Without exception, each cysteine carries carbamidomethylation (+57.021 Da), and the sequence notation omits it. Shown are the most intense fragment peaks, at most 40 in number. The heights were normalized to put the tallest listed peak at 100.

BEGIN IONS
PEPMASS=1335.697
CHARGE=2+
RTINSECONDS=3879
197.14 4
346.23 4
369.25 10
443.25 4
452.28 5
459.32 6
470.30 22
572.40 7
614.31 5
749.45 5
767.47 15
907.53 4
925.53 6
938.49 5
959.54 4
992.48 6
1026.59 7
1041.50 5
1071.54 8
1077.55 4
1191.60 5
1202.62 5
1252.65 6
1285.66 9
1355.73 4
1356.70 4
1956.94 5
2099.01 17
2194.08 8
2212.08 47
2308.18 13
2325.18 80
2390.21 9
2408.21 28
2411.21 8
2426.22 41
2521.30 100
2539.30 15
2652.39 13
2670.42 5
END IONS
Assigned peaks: y3 +TLL 346.23; y4 +I 459.32; y5 +L 572.40; y9 959.54; y11 +DQ 1202.62; b4 369.25; b5 +T 470.30; b8 +PSI 767.47; b10 +SA 925.53; b11 +T 1026.59; b21 2099.01; b22 +L 2212.08; b23 +I 2325.18; b24 +T 2426.22; b25 +L 2539.30; b5-H2O 452.28; b8-H2O 749.45; b10-H2O 907.53; b22-H2O 2194.08; b24-H2O 2408.21; b25-H2O 2521.30; internal-DLIT 443.25
Leading candidate: ALIATPSISATEEALDQSNADLITLL
ID confidence: secure
Mods: none; Theoretical neutral mass: 2669.4011 Da; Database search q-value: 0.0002; Protein match: Acetylornithine deacetylase (argE, Q8X742); Protein positions: 14-39; Termini: one end was not made by the enzyme; Order not fixed by the main ion series: A1-A4, P6-I8, S9-A10, E12-L15, D16-Q17, S18-D21

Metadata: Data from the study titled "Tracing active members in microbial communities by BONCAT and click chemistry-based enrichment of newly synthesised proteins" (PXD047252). The study covers Saccharomyces cerevisiae and Escherichia coli str. K-12 substr. W3110. Recorded for this sample: extract: newly synthesised protein eluate (amino acid-blocked streptavidin beads). Protein digestion was performed with trypsin. Instrument = Bruker Daltonics timsTOF series.